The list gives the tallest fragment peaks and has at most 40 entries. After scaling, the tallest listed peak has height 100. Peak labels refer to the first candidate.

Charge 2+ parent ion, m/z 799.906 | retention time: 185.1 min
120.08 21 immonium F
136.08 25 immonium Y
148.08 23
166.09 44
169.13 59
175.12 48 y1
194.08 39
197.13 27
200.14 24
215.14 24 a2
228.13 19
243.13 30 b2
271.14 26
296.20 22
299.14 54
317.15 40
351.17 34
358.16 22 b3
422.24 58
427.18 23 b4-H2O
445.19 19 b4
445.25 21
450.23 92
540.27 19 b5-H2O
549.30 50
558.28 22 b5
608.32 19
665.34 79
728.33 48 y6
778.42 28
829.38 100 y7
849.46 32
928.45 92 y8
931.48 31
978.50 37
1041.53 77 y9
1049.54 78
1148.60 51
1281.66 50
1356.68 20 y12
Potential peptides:
1. LEDSLLVTGFAYDR - 99%
Molecular formula: C72H111N17O24
Calculated monoisotopic mass: 1597.7988 Da
Share of listed intensity explained: 36%
Bond coverage: 8 of 13
Stretches of unproven order: L1-E2, G9-D13

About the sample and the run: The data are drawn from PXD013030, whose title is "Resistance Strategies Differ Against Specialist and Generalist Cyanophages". The sample: organism: Synechococcus; treatment: cyanophage infection. Digestion protease: trypsin. Spectra were acquired by HCD fragmentation; the instrument was Q Exactive.